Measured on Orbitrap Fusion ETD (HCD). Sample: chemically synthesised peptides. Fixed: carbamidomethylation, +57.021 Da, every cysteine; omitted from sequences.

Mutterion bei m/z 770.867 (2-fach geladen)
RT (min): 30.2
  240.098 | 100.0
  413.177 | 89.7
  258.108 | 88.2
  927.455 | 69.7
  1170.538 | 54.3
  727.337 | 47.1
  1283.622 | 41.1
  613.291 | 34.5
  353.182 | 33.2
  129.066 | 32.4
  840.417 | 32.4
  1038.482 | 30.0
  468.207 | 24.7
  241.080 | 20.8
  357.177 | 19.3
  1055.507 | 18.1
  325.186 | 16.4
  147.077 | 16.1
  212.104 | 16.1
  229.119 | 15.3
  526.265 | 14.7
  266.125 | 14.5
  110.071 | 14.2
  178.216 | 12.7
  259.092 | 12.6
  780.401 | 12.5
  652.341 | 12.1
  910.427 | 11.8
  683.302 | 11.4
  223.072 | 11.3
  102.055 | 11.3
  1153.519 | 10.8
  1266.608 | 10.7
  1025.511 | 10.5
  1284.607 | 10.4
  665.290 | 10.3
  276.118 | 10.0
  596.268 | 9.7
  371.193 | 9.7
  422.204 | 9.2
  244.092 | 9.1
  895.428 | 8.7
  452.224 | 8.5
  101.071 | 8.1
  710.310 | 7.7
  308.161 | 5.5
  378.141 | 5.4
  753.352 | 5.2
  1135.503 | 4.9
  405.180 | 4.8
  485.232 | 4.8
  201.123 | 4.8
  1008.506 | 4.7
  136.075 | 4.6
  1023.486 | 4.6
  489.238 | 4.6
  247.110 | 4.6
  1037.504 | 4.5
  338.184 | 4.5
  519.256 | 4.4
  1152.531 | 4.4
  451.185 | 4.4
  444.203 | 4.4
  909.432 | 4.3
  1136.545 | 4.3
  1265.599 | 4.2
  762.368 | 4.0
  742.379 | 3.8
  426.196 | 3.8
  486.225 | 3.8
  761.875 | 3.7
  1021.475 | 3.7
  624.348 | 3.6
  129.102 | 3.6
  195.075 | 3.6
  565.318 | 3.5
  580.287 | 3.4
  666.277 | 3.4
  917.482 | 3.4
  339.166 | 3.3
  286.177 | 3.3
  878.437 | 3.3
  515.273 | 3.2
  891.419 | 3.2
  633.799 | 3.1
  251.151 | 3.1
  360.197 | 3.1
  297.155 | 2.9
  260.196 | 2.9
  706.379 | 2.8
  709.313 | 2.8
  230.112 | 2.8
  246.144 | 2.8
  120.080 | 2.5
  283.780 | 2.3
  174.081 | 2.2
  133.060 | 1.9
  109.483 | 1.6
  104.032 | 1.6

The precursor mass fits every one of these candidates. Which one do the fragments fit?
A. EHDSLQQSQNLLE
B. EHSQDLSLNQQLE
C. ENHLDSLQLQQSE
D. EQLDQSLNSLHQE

EQLDQSLNSLHQE, option D.

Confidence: secure
Assignments:
276.118  y2
413.177  y3
526.265  y4
613.291  y5
727.337  y6
840.417  y7
927.455  y8
1055.507  y9
1170.538  y10
1283.622  y11
258.108  b2
371.193  b3
486.225  b4
1265.599  b11
259.092  y2-NH3
710.310  y6-NH3
909.432  y8-H2O
1037.504  y9-H2O
1038.482  y9-NH3
519.256  y9-H2O^2+
1152.531  y10-H2O
1153.519  y10-NH3
1266.608  y11-NH3
633.799  y11-NH3^2+
240.098  b2-H2O
241.080  b2-NH3
353.182  b3-H2O
468.207  b4-H2O
596.268  b5-H2O
683.302  b6-H2O
910.427  b8-H2O
102.055  a1
230.112  a2
201.123  internal-SL
229.119  internal-LD
244.092  internal-DQ
251.151  internal-LH
266.125  internal-HQ
338.184  internal-SLH
357.177  internal-QLD
444.203  internal-LDQS
452.224  internal-NSLH
485.232  internal-QLDQ
101.071  imm Q
110.071  imm H
1284.607  y11 M+1